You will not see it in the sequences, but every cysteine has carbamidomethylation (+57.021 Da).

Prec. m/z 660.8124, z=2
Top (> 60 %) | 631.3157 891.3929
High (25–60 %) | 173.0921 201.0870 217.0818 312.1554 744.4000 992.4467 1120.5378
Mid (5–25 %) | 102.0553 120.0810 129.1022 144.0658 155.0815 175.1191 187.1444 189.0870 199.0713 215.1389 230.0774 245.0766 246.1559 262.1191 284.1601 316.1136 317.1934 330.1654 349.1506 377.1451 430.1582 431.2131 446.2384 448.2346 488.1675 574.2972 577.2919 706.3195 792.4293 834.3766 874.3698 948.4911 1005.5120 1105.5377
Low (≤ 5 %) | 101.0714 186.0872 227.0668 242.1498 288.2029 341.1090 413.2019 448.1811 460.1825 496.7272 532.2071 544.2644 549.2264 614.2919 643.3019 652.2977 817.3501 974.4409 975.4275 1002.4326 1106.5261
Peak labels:
mz,ion
175.1191,y1 +R
246.1559,y2 +A
317.1934,y3 +A
446.2384,y4 +E
574.2972,y5 +Q
631.3157,y6 +G
744.4000,y7 +I
948.4911,y9 +GF
1005.5120,y10 +G
1120.5378,y11 +D
201.0870,b2 +AE
316.1136,b3 +D
430.1582,b5 +GG
614.2919,y6-NH3
173.0921,a2
652.2977,precursor-NH3^2
186.0872,int(GQ)
217.0818,int(ED-CO)
227.0668,int(ED-H2O)
230.0774,int(DGG)
245.0766,int(ED)
262.1191,int(GGF)
377.1451,int(DGGF)
101.0714,immonium Q
102.0553,immonium E
120.0810,immonium F
Best hit: AEDGGFIGQEAAR
Estimated confidence: high
Other candidates: none in contention
PTMs: none
Chemical formula: C55H85N17O21
Monoisotopic mass: 1319.6106 Da
Bond coverage: 11 of 12
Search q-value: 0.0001
Source protein: RuvB-like helicase (GL50803_009825, A8BGC8)
Precursor neutral mass: 1319.610 Da

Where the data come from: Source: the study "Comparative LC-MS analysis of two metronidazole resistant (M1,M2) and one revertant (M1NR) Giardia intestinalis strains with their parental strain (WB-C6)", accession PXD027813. Sample: Giardia lamblia ATCC 50803. Experimental condition: material: trophozoite cells; medium: TYI-S-33; strain: WB-C6; genotype: parental, metronidazole sensitive. Peptides were generated by digestion with trypsin. Run on Q Exactive Plus, fragmented with HCD.